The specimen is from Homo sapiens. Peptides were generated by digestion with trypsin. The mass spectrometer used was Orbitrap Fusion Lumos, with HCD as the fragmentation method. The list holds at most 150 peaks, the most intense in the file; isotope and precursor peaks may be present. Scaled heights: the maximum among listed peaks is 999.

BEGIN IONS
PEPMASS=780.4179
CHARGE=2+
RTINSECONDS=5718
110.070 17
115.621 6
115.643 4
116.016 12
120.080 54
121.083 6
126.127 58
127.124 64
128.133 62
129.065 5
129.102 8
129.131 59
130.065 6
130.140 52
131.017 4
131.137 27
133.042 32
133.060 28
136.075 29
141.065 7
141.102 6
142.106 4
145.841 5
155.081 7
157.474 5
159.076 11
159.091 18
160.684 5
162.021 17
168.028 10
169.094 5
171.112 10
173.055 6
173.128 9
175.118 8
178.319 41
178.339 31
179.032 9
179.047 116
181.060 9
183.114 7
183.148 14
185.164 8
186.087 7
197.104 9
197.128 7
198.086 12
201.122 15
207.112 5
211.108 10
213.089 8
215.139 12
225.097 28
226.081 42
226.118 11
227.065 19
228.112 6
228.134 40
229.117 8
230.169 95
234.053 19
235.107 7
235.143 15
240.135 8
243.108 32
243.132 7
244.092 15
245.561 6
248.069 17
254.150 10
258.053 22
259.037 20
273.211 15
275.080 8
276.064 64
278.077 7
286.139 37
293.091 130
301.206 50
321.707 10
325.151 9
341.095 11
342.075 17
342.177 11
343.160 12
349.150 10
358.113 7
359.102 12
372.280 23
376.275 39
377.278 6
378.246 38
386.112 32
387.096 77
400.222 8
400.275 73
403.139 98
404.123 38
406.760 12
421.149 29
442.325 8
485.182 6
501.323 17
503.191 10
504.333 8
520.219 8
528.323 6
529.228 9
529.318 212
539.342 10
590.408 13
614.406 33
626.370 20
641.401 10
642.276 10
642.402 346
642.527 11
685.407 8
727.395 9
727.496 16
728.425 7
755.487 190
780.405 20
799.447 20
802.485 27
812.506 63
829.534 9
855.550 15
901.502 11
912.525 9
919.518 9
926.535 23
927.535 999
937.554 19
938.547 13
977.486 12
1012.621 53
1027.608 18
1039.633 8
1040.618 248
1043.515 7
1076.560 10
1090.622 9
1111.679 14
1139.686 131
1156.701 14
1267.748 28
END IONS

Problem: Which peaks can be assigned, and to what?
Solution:
126.127 → reporter ion
127.124 → reporter ion
128.133 → reporter ion
129.131 → reporter ion
130.140 → reporter ion
131.137 → reporter ion
133.042 → imm C(cam)
171.112 → internal-LG
173.055 → internal-GD
179.047 → y1+
201.122 → internal-VE-CO
211.108 → internal-VE-H2O
215.139 → internal-EL-CO
228.134 → internal-VQ
229.117 → internal-VE
230.169 → cleaved tag
243.108 → internal-QN
243.132 → internal-EL
273.211 → a1+
275.080 → y2-H2O+
276.064 → y2-NH3+
286.139 → internal-LGD
293.091 → y2+
301.206 → b1+
342.177 → internal-VQN
372.280 → a2+
400.275 → b2+
403.139 → y3-H2O+
404.123 → y3-NH3+
421.149 → y3+
501.323 → a3+
503.191 → y4-NH3+
520.219 → y4+
529.318 → b3+
614.406 → a4+
642.402 → b4+
727.496 → a5+
755.487 → b5+
812.506 → b6+
927.535 → b7+
1012.621 → a8+
1040.618 → b8+
1139.686 → b9+
1267.748 → b10+

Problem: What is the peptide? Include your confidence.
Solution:
1. (+229.16)-AVELLGDIVQNC(+57.02), 99%

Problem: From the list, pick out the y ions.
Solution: y1, y2, y3 and y4.

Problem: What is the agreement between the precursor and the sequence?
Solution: Taking 780.4187 as the calculated m/z, the error equals -1.0 ppm.

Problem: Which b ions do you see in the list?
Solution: b1, b2, b3, b4, b5, b6, b7, b8, b9 and b10.

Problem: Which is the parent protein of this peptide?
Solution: Cytochrome b-c1 complex subunit 1, mitochondrial (UQCRC1, P31930), residues 143 to 154.